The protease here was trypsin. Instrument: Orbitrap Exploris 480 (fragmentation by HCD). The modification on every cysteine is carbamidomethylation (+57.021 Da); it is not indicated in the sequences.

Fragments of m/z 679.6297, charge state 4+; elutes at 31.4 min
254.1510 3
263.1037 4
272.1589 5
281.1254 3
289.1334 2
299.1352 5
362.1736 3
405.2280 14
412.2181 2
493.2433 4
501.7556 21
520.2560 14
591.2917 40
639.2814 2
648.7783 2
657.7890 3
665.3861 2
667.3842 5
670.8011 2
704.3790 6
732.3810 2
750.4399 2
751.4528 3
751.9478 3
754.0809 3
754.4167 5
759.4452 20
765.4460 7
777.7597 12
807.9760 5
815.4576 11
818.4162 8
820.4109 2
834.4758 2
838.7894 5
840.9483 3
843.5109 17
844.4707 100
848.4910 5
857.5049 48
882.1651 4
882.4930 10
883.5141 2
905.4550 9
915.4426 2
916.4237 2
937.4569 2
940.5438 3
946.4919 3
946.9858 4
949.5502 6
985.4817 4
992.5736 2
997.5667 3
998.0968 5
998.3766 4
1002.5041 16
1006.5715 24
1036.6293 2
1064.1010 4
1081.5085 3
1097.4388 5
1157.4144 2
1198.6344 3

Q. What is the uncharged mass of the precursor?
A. In daltons, 2714.490, from (m/z − 1.00728) × 4.

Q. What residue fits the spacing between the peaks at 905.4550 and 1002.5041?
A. The residue matching the gap of 97.0491 is proline (P), residue mass 97.0528.

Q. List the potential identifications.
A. ALSLAVLRPDRPVEPVPSNIADVMR
Estimated confidence: 99%
Not ruled out: none

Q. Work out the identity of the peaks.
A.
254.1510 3 b3-H2O
263.1037 4 unknown
272.1589 5 b3
281.1254 3 PSN-H2O internal
289.1334 2 y2-NH3
299.1352 5 PSN internal
362.1736 3 unknown
405.2280 14 y3
412.2181 2 PSNI internal
493.2433 4 y9-NH3++
501.7556 21 y9++
520.2560 14 y4
591.2917 40 y5
639.2814 2 unknown
648.7783 2 unknown
657.7890 3 unknown
665.3861 2 unknown
667.3842 5 unknown
670.8011 2 unknown
704.3790 6 y6
732.3810 2 unknown
750.4399 2 b14-H2O++
751.4528 3 unknown
751.9478 3 unknown
754.0809 3 y20+++
754.4167 5 y20+++ isotope
759.4452 20 b14++
765.4460 7 unknown
777.7597 12 y21+++
807.9760 5 b15++
815.4576 11 y22+++
818.4162 8 y7
820.4109 2 unknown
834.4758 2 unknown
838.7894 5 unknown
840.9483 3 unknown
843.5109 17 unknown
844.4707 100 y23+++
848.4910 5 b16-H2O++
857.5049 48 b16++
882.1651 4 y24+++
882.4930 10 y24+++ isotope
883.5141 2 unknown
905.4550 9 y8
915.4426 2 unknown
916.4237 2 unknown
937.4569 2 unknown
940.5438 3 b18-H2O++
946.4919 3 y17++
946.9858 4 y17++ isotope
949.5502 6 b18++
985.4817 4 y9-NH3
992.5736 2 unknown
997.5667 3 b19-H2O++
998.0968 5 unknown
998.3766 4 unknown
1002.5041 16 y9
1006.5715 24 b19++
1036.6293 2 b10
1064.1010 4 unknown
1081.5085 3 unknown
1097.4388 5 unknown
1157.4144 2 unknown
1198.6344 3 y11

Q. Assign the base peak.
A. The ion y23+++ gives the peak at m/z 844.4707; it corresponds to the last 23 residues (SLAVLRPDRPVEPVPSNIADVMR), charge 3+.

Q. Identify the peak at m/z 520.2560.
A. Ion: y4. m/z: 520.2560. Corresponds to the last 4 residues (DVMR), charge 1+.

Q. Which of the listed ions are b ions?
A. b3, b10, b14, b15, b16, b18 and b19.